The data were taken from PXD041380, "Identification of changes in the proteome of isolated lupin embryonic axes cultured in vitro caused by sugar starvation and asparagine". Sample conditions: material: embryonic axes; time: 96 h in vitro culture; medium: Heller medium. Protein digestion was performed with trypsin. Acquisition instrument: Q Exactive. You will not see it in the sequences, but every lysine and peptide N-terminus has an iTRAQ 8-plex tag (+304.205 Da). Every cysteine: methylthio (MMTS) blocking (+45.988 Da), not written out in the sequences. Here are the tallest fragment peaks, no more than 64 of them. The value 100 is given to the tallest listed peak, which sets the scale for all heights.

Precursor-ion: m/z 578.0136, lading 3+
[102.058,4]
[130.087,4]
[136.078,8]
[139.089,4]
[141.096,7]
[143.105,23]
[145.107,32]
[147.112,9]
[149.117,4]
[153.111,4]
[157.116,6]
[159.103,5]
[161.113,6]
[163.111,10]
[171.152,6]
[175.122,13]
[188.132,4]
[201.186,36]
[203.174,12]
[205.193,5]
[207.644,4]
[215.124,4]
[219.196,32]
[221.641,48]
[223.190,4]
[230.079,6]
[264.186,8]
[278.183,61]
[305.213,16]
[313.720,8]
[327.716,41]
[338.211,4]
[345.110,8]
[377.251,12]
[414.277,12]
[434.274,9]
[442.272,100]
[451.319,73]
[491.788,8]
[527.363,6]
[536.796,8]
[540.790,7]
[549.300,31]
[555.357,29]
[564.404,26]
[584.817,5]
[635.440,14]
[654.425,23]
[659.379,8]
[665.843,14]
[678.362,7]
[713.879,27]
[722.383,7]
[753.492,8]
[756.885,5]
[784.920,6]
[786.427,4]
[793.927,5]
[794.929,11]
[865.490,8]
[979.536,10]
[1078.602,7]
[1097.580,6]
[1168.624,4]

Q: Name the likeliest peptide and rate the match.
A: HIVVNDDALK (confidence 0.99)

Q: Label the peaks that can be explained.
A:
- 451.319: y1
- 564.404: y2
- 635.440: y3
- 865.490: y5
- 979.536: y6
- 1078.602: y7
- 442.272: b1
- 221.641: b1(2+)
- 555.357: b2
- 278.183: b2(2+)
- 654.425: b3
- 327.716: b3(2+)
- 753.492: b4
- 377.251: b4(2+)
- 434.274: b5(2+)
- 491.788: b6(2+)
- 1097.580: b7
- 549.300: b7(2+)
- 1168.624: b8
- 584.817: b8(2+)
- 540.790: b7-17(2+)
- 414.277: a1
- 527.363: a2
- 230.079: internal ND
- 305.213: tag ion

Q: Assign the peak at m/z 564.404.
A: The ion observed at m/z 564.404 is y2. It represents the last 2 residues (LK), charge 1+.

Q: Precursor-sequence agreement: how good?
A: Compared with the calculated m/z (578.0120), the error amounts to +2.8 ppm.